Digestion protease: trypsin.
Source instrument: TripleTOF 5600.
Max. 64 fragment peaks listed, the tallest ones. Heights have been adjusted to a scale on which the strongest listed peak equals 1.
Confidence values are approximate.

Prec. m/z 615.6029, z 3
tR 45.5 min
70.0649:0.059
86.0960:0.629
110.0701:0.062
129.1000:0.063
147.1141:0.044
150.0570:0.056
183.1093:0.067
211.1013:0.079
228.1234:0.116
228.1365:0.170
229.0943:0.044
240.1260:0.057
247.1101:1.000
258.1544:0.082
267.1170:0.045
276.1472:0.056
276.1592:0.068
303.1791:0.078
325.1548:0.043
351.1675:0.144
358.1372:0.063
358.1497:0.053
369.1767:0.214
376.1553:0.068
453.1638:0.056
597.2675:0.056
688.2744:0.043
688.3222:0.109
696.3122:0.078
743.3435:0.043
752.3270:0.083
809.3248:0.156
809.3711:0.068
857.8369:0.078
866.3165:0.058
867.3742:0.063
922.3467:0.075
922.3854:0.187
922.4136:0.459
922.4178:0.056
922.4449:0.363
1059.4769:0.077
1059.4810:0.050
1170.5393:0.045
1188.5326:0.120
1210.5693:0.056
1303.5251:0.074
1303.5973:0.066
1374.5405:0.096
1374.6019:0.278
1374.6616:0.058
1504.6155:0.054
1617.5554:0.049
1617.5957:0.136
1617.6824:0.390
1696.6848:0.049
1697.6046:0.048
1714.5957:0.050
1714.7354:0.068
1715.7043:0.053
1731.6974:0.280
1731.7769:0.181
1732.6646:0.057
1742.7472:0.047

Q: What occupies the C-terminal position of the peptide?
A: The residue is arginine (R).

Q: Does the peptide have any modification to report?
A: Nope.

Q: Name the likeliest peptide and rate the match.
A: INNEADEHPEYTEAGR [99%]

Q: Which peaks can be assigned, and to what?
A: 303.1791 y3; 696.3122 y6; 922.4178 y8; 1059.4810 y9; 1188.5326 y10; 1303.5251 y11; 1374.6019 y12; 752.3270 y13++; 1617.6824 y14; 809.3248 y14++; 1731.6974 y15; 228.1365 b2; 1170.5393 y10-H2O; 743.3435 y13-H2O++; 1714.7354 y15-NH3; 857.8369 y15-NH3++; 211.1013 b2-NH3; 325.1548 b3-NH3; 358.1372 NNE internal; 70.0649 immonium P; 86.0960 immonium L/I; 110.0701 immonium H

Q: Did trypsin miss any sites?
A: No missed sites.

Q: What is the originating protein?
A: Arginine--tRNA ligase (argS, A5VL03, Limosilactobacillus reuteri), residues 196 to 211.